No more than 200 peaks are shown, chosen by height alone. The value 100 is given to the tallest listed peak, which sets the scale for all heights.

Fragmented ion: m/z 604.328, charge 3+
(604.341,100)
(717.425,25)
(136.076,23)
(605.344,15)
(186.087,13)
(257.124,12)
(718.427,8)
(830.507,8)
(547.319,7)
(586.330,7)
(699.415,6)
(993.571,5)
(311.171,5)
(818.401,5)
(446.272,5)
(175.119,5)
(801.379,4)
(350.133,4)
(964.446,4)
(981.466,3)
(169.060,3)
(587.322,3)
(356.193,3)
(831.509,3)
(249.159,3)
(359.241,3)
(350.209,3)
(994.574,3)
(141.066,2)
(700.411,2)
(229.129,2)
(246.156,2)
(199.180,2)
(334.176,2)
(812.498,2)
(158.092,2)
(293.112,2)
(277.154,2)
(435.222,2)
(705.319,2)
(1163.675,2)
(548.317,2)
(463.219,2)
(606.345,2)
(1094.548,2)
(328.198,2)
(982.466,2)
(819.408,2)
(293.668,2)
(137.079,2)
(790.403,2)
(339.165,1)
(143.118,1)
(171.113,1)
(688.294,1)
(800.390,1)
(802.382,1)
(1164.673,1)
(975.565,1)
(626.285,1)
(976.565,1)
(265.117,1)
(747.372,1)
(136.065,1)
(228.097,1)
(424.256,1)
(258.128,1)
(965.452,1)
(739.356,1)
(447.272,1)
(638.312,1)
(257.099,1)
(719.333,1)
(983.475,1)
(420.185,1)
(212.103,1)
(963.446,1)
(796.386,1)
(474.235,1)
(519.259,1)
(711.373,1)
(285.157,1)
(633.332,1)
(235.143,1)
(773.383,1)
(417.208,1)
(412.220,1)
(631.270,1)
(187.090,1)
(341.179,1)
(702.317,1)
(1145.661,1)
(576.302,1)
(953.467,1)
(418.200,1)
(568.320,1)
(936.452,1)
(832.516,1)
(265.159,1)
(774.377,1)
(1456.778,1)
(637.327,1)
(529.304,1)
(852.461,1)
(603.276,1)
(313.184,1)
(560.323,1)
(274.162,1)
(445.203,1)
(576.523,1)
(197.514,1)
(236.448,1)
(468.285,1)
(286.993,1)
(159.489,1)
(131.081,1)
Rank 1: ANAVYEGLYLLGTSIAR
Posterior probability: 99%
Not ruled out: none
Calculated monoisotopic mass: 1809.9625 Da
Backbone bonds with an ion: 14 of 16
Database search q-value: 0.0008
From protein: Argininosuccinate synthase (argG, A1AZB7)
Position in protein: 83-99
Organism: Paracoccus denitrificans
What each peak is: 136.076 (imm. Y); 137.079 (imm. Y isotope); 143.118 (int AV-CO); 158.092 (a2); 169.060 (b2-NH3); 171.113 (int AV); 175.119 (y1); 186.087 (b2); 187.090 (b2 isotope); 229.129 (a3); 246.156 (y2); 249.159 (int LY-CO); 257.124 (b3); 258.128 (b3 isotope); 265.117 (int YE-CO); 265.159 (y5-H2O^2+); 274.162 (y5^2+); 277.154 (int LY); 285.157 (int NAV); 293.112 (int YE); 293.668 (y6-H2O^2+); 328.198 (a4); 334.176 (int AVY); 339.165 (b4-NH3); 350.133 (int YEG); 350.209 (y7-H2O^2+); 356.193 (b4); 359.241 (y3); 446.272 (y4); 447.272 (y4 isotope); 463.219 (int AVYE); 519.259 (b5); 529.304 (y5-H2O); 547.319 (y5); 586.330 (y6-H2O); 631.270 (b6-NH3); 688.294 (b7-NH3); 699.415 (y7-H2O); 705.319 (b7); 717.425 (y7); 718.427 (y7 isotope); 790.403 (a8); 800.390 (b8-H2O); 801.379 (b8-NH3); 802.382 (b8-NH3 isotope); 812.498 (y8-H2O); 818.401 (b8); 819.408 (b8 isotope); 830.507 (y8); 831.509 (y8 isotope); 832.516 (y8 2nd isotope); 953.467 (a9); 964.446 (b9-NH3); 965.452 (b9-NH3 isotope); 975.565 (y9-H2O); 976.565 (y9-H2O isotope); 981.466 (b9); 982.466 (b9 isotope); 983.475 (b9 2nd isotope); 993.571 (y9); 994.574 (y9 isotope); 1094.548 (b10); 1145.661 (y11-H2O); 1163.675 (y11); 1164.673 (y11 isotope)

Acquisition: The sample derives from Paracoccus denitrificans SD1. Experimental condition: material: cells. Enzyme: trypsin. Instrument = Orbitrap Exploris 480; fragmentation = HCD.